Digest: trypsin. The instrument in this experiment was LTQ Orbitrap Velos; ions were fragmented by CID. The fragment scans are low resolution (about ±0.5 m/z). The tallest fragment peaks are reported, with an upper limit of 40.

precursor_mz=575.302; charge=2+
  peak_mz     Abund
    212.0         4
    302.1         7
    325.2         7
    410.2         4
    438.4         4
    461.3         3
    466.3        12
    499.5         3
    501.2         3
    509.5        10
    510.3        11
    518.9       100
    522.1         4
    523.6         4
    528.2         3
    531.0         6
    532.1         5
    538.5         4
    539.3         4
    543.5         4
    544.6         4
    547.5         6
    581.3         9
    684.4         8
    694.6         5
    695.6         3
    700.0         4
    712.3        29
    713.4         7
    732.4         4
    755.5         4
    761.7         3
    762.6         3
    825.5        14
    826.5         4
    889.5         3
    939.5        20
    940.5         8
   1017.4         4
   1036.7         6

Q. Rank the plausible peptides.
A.
1. LPNLMDAFTK (confidence 0.99)

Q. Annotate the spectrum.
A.
518.9: y9^2
712.3: y6
939.5: y8
825.5: y7
466.3: y4
581.3: y5
684.4: b6
940.5: y8 isotope
713.4: y6 isotope
325.2: b3
1036.7: y9
826.5: y7 isotope
438.4: b4
410.2: a4
755.5: b7

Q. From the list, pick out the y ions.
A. y4, y5, y6, y7, y8 and y9.

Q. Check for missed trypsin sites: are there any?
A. No missed cleavages.

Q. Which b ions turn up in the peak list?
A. b3, b4, b6 and b7.